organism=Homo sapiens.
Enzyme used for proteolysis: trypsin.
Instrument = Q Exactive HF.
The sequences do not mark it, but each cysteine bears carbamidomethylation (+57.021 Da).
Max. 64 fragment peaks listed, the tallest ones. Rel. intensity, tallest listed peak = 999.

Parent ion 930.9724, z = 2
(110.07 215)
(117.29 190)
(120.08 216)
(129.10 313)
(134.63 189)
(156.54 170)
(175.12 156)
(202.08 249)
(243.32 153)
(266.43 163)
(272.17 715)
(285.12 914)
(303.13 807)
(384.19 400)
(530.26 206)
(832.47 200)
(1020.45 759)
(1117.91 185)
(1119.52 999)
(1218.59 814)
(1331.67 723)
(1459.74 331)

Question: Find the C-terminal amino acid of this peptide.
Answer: It is arginine (R).

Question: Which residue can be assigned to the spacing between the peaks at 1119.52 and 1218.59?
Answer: The distance between the peaks is 99.07, which fits the residue mass of valine (V), 99.07.

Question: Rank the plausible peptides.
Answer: {"SNTVQIVVCEMLSQPR": "99%"}

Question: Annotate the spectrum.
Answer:
- y9, 1119.52
- b3-H2O, 285.12
- y10, 1218.59
- b3, 303.13
- y8, 1020.45
- y11, 1331.67
- y2, 272.17
- b4-H2O, 384.19
- y12, 1459.74
- b2, 202.08
- b5, 530.26
- y1, 175.12

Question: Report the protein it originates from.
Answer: Platelet endothelial cell adhesion molecule (PECAM1, P16284), residues 397 to 412.

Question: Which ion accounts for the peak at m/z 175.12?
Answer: m/z 175.12 is assigned as y1, that is, the last residue (R), charge 1+.